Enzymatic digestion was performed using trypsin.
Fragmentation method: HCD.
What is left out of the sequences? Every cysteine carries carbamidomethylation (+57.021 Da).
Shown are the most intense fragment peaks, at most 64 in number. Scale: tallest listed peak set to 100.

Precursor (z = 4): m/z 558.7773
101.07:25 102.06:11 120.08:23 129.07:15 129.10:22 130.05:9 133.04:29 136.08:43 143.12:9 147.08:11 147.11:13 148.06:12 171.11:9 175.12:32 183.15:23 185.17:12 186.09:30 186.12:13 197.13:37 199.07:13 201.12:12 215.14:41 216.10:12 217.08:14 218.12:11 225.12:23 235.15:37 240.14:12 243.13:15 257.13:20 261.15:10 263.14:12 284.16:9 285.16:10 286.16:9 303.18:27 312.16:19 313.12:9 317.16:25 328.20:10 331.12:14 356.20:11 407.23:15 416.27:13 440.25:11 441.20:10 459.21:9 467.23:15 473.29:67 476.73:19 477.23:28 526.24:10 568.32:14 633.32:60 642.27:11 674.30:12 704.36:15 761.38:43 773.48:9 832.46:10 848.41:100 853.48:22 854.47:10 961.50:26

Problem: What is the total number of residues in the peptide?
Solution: Residues: 21.

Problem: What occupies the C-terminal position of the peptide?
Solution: Arginine, symbol R.

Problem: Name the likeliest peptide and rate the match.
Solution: ELSENSQQAANVLSGACGLQR
Match probability: 99%

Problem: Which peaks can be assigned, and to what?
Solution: {"175.12": "y1", "303.18": "y2", "416.27": "y3", "473.29": "y4", "633.32": "y5", "317.16": "y5++", "704.36": "y6", "761.38": "y7", "848.41": "y8", "961.50": "y9", "243.13": "b2", "459.21": "b4", "286.16": "y2-NH3", "225.12": "b2-H2O", "312.16": "b3-H2O", "441.20": "b4-H2O", "642.27": "b6-H2O", "102.06": "a1", "215.14": "a2", "129.07": "int(GA)", "143.12": "int(GL-CO)", "171.11": "int(GL)", "186.09": "int(AN)", "199.07": "int(SE-H2O)", "201.12": "int(LS)", "216.10": "int(SQ)", "217.08": "int(SE)", "257.13": "int(QQ)", "285.16": "int(ANV)", "356.20": "int(AANV)", "101.07": "imm Q", "133.04": "imm C(cam)"}